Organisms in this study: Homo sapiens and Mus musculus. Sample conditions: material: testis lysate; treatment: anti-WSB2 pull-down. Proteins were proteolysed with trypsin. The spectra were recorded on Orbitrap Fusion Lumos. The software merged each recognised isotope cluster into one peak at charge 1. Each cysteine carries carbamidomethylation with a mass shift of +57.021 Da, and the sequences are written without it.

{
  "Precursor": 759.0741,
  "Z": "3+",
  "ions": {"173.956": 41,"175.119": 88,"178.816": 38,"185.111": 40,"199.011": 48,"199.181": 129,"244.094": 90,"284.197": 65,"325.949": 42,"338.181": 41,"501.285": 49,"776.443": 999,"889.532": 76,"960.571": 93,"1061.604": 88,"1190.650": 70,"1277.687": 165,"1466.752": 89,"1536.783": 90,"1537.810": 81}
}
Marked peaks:
175.119  y1
776.443  y7
889.532  y8
960.571  y9
1061.604  y10
1190.650  y11
1277.687  y12
1536.783  y15
284.197  b3
199.181  a2
244.094  internal-DQ
501.285  internal-PGAFK
Best candidate: IIGLDQVAGMSETALPGAFKTR (90%)
Chemical formula: C100H167N27O31S
Theoretical neutral mass: 2274.2042 Da
Precursor mass error: -1.6 ppm
Matched intensity: 83%
Backbone bonds with an ion: 9 of 21
Neutral mass: 2274.200 Da
Order taken from the database: I1-G3, L4-V7, A8-M10, P16-T21